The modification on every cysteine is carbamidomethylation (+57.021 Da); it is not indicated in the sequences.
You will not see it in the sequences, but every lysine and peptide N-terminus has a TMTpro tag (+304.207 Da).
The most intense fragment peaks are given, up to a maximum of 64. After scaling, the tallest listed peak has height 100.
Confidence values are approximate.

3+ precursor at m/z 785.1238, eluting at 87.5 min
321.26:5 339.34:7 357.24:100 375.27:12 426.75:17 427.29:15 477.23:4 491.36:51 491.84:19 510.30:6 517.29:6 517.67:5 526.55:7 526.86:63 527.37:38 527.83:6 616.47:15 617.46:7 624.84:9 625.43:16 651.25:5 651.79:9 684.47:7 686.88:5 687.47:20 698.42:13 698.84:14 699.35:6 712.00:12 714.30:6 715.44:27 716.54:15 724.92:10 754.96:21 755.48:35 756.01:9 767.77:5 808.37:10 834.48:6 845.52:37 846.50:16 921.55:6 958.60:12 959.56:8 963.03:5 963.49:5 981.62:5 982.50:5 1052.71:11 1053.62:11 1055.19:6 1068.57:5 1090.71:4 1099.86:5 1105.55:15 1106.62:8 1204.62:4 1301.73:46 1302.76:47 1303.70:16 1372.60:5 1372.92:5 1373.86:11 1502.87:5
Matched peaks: 687.47 [y7] | 845.52 [y9 +GT] | 958.60 [y10 +L] | 1105.55 [y11 +F] | 1204.62 [y12 +V] | 1301.73 [y13 +P] | 651.79 [y13 2+] | 1372.92 [y14 +A] | 686.88 [y14 2+] | 517.29 [b2 +LV] | 616.47 [b3 +V] | 715.44 [b4 +V] | 426.75 [b5 2+ +H] | 981.62 [b6 +E] | 491.36 [b6 2+] | 1052.71 [b7 +A] | 526.86 [b7 2+] | 624.84 [b9 2+ +PV] | 698.84 [b10 2+ +F] | 754.96 [b11 2+ +L] | 963.03 [b16 2+] | 617.46 [b3 isotope] | 716.54 [b4 isotope] | 846.50 [y9 isotope] | 959.56 [y10 isotope] | 1106.62 [y11 isotope] | 1302.76 [y13 isotope]
Top hit: LVVVHEAPVFLGTGAEIAAR
Reliability: 99%
PTMs: only the fixed ones; Explained intensity: 53%; Cleavages seen: 12 of 19; Protein: Pyruvate dehydrogenase E1 component beta subunit (KY5_4134, A0A291QC07); Species: Streptomyces formicae; Measured neutral mass: 2352.350 Da; Residues the ladder does not order: L1-V2, G12-T13, G14-E16, I17-R20

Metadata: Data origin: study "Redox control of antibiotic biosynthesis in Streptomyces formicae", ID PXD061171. The specimen is from Streptomyces formicae. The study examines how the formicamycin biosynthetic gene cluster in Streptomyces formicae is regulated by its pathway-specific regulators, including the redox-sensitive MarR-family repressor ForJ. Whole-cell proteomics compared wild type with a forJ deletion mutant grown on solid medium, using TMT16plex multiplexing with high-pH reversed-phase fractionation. The sample: material: whole-cell biomass; medium: SFM agar; time: 5 days growth. The protein sample was treated with trypsin for digestion. The instrument was Orbitrap Eclipse, and the fragmentation method was CID. Expect fragment mass errors of up to 0.5 m/z.